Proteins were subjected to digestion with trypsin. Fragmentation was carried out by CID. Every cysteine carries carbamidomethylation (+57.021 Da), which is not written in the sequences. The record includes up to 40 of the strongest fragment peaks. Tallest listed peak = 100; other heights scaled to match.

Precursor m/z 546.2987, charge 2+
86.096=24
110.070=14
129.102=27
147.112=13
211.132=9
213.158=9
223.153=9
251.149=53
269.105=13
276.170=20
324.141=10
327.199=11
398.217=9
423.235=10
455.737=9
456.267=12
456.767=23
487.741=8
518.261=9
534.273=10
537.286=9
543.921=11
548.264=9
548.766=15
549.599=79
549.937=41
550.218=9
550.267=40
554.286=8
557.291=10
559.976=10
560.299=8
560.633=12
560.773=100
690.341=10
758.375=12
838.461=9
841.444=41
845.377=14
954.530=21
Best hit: HLFLPSSYK
Confidence in the match: 98%
Molecular formula: C53H78N12O13; Intensity explained: 29%; Residues whose order the peaks leave open: L4-Y8
Peak identities: 86.096 [L/I immonium], 110.070 [H immonium], 129.102 [y1-H2O], 147.112 [y1], 223.153 [a2], 251.149 [b2], 398.217 [b3], 537.286 [p-H2O²⁺], 841.444 [y7], 954.530 [y8]